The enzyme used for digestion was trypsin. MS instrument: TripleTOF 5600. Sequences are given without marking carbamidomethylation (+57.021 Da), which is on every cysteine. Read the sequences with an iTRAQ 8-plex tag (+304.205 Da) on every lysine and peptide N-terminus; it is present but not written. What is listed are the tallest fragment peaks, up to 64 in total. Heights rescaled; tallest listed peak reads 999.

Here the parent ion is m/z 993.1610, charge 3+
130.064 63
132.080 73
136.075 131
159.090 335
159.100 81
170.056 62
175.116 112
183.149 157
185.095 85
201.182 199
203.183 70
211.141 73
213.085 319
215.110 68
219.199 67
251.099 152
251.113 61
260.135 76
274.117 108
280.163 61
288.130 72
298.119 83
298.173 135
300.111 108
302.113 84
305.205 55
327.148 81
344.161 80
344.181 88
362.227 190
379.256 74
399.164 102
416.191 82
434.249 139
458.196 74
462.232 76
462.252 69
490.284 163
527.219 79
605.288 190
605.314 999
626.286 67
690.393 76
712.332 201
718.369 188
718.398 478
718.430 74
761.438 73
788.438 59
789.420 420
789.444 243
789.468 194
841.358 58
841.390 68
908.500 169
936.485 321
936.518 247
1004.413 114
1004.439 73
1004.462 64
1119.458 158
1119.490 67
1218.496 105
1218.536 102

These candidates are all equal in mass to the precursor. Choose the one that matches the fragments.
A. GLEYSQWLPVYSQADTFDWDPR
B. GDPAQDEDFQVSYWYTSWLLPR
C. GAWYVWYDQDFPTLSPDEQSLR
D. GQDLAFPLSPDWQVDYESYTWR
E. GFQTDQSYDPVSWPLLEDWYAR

Pick D, GQDLAFPLSPDWQVDYESYTWR.

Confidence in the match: confident
Peak annotations: Y immonium at 136.075; W immonium at 159.090; y1 at 175.116; int. PLS-18 at 280.163; int. PLS at 298.173; b1 at 362.227; int. PDW at 399.164; y3 at 462.252; b2 at 490.284; int. PDWQ at 527.219; b3 at 605.314; int. PDWQV at 626.286; y5 at 712.332; b4 at 718.398; a5 at 761.438; b5 at 789.444; y6 at 841.390; b6 at 936.518; y7 at 1004.439; y8 at 1119.458; y9 at 1218.536